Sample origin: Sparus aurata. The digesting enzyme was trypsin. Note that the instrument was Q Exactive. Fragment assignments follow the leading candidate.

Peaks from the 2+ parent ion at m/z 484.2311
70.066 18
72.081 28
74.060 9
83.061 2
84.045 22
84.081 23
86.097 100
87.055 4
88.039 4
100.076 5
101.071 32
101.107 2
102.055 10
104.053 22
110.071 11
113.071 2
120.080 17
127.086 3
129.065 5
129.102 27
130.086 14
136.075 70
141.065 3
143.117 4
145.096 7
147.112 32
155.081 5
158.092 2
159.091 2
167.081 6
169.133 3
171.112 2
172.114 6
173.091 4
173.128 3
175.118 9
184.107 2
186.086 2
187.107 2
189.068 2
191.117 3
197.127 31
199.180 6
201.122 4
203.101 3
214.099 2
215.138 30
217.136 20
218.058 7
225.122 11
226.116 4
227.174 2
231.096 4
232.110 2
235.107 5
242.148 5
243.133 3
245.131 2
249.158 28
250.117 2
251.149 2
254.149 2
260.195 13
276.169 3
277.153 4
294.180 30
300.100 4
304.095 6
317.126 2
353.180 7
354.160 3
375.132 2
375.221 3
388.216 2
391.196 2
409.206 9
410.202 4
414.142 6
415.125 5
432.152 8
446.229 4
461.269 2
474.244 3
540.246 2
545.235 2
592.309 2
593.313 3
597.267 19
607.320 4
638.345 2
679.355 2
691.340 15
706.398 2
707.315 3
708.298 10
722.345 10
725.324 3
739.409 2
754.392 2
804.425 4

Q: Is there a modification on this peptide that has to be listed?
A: No, there is none to report.

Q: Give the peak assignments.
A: 86.10 (immonium L/I); 101.07 (immonium Q); 147.11 (y1); 215.14 (a2); 294.18 (y2); 129.10 (y1-H2O); 84.08 (immonium K-NH3); 84.05 (immonium E-H2O); 104.05 (immonium M); 597.27 (y5); 120.08 (immonium F); 130.09 (y1-NH3); 225.12 (b2-H2O); 708.30 (y6-NH3); 102.06 (a1); 409.21 (y3); 432.15 (QGMD internal); 353.18 (b3-H2O); 304.10 (GMD internal); 410.20 (b4-H2O); 88.04 (immonium D); 277.15 (y2-NH3); 354.16 (b3-NH3); 243.13 (b2); 276.17 (y2-H2O); 725.32 (y6); 707.32 (y6-H2O); 317.13 (QGM internal); 540.25 (y4); 391.20 (y3-H2O); 101.11 (immonium K)

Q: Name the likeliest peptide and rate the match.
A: ELQGMDFK
Est. probability: 99%
Runners-up: n/a